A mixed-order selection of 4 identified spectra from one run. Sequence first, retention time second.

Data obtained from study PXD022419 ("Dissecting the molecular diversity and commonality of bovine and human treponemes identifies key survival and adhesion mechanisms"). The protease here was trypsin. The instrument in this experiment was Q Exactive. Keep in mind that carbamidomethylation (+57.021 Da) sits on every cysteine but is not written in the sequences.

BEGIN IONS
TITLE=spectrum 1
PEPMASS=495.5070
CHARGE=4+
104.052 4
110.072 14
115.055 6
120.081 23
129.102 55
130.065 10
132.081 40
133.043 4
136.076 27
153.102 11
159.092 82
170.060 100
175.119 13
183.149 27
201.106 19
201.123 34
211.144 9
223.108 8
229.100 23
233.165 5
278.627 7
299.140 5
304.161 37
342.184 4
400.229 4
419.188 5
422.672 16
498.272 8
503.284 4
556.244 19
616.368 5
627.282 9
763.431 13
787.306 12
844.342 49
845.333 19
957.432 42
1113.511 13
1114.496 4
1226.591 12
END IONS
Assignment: WPIKPMIGVIGCAHDER (prob. 99%)
Peak labels: 104.05 (M immonium), 110.07 (H immonium), 133.04 (C(cam) immonium), 159.09 (W immonium), 175.12 (y1), 183.15 (int(PI-CO)), 201.11 (int(PM-CO)), 211.14 (int(PI)), 229.10 (int(PM)), 278.63 (y4^2), 304.16 (y2), 342.18 (int(PMI)), 419.19 (y3), 422.67 (y7^2), 498.27 (int(PMIGV)), 503.28 (b9-NH3^2), 556.24 (y4), 627.28 (y5), 787.31 (y6), 844.34 (y7), 957.43 (y8), 1113.51 (y10), 1226.59 (y11)
Retention time: 53.5 min

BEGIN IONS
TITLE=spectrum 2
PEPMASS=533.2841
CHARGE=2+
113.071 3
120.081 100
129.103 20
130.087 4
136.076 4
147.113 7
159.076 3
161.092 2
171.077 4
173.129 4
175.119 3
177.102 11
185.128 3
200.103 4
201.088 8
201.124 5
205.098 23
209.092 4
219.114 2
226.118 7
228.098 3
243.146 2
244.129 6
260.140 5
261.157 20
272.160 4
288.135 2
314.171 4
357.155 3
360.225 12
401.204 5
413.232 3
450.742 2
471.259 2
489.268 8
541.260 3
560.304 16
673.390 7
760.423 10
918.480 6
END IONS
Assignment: FGTSLAEVNK (prob. 99%)
Peak labels: 120.08 (F immonium), 129.10 (y1-H2O), 130.09 (y1-NH3), 147.11 (y1), 159.08 (int(GT)), 173.13 (int(SL-CO)), 177.10 (a2), 185.13 (int(LA)), 201.09 (int(AE)), 201.12 (int(SL)), 205.10 (b2), 243.15 (y2-H2O), 244.13 (y2-NH3), 261.16 (y2), 272.16 (int(SLA)), 288.14 (b3-H2O), 314.17 (int(LAE)), 360.23 (y3), 401.20 (int(SLAE)), 450.74 (y9-H2O^2), 471.26 (y4-H2O), 489.27 (y4), 560.30 (y5), 673.39 (y6), 760.42 (y7)
Retention time: 32.9 min

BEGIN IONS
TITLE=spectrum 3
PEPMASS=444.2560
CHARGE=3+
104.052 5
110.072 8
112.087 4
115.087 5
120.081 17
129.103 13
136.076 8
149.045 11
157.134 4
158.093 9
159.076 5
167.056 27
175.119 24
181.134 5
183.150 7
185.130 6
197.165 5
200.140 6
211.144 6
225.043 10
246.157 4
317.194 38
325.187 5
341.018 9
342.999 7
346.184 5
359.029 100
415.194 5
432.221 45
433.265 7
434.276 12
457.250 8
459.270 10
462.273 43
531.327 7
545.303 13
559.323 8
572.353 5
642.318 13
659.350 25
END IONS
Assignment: KYGIPLNIDAAR (prob. 99%)
Peak labels: 112.09 (R-NH3 immonium), 136.08 (Y immonium), 158.09 (y1-NH3), 175.12 (y1), 183.15 (int(IP-CO)), 211.14 (int(IP)), 246.16 (y2), 317.19 (y3), 325.19 (int(PLN)), 415.19 (y4-NH3), 432.22 (y4), 434.28 (a4), 462.27 (b4), 531.33 (a5), 545.30 (y5), 559.32 (b5), 642.32 (y6-NH3), 659.35 (y6)
Retention time: 42.8 min

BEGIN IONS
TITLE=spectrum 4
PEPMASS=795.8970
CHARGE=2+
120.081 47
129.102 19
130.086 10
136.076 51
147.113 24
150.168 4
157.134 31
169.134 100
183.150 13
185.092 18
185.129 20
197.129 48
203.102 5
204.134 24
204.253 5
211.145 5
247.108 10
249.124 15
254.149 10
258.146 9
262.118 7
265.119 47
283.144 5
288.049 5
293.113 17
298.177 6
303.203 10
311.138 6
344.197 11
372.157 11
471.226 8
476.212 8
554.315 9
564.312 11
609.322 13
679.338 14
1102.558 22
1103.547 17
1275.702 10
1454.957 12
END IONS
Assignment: EYPVFYLDFNVGK (prob. 99%)
Peak labels: 120.08 (F immonium), 129.10 (y1-H2O), 130.09 (y1-NH3), 136.08 (Y immonium), 147.11 (y1), 169.13 (int(PV-CO)), 197.13 (int(PV)), 204.13 (y2), 262.12 (int(FN)), 265.12 (a2), 283.14 (int(FY-CO)), 293.11 (b2), 303.20 (y3), 311.14 (int(FY)), 344.20 (int(PVF)), 372.16 (b3-H2O), 471.23 (b4-H2O), 476.21 (int(DFNV)), 564.31 (y5), 679.34 (y6), 1102.56 (y9)
Retention time: 67.5 min